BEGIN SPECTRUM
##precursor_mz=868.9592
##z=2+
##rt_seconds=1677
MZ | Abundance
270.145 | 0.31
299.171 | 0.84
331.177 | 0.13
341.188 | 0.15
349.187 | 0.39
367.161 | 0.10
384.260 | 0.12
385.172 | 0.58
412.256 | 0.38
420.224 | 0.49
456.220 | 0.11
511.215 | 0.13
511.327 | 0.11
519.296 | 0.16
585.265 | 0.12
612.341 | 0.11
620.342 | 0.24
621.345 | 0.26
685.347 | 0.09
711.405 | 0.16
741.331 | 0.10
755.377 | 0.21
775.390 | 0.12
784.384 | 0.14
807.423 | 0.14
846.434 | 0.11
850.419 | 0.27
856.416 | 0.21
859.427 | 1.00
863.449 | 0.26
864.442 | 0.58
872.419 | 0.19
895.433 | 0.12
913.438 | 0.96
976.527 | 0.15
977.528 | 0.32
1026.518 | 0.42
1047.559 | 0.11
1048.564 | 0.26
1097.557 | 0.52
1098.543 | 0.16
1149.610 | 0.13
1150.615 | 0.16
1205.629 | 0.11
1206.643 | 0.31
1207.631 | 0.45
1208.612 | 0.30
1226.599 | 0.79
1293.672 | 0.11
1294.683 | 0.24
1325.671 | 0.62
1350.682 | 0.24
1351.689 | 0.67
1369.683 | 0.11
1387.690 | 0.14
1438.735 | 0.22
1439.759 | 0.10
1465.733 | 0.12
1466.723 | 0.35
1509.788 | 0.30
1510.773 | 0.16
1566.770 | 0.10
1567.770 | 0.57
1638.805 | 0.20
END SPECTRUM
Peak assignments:
ion	m/z
y4	456.22
y5 +E	585.27
y8 +TAV	856.42
y9 +G	913.44
y10 +L	1026.52
y11 +A	1097.56
y12 +E	1226.60
y13 +V	1325.67
y15 +AL	1509.79
b3 +VQA	299.17
b4 +L	412.26
b5 +V	511.33
b7 +EA	711.41
y9-H2O	895.43
a4	384.26
Putative IDs:
1. VQALVEALGTAVEDGHK - 99%
Modifications: none
Elemental formula: C75H125N21O26
Mass error: -3.8 ppm
Explained intensity: 33%
Bonds covered: 10 of 16
Precursor neutral mass: 1735.904 Da

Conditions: This one is from Myxococcus xanthus. The sample: material: cells; treatment: biotin 100 µM and cephalexin 35 µg/ml; time: 4 h; medium: 1% CTT liquid medium; extract: streptavidin enrichment of biotinylated proteins, on-bead tryptic digest. Protein digestion was performed with trypsin. Instrument used: Orbitrap Exploris 480. Fragmentation used: HCD.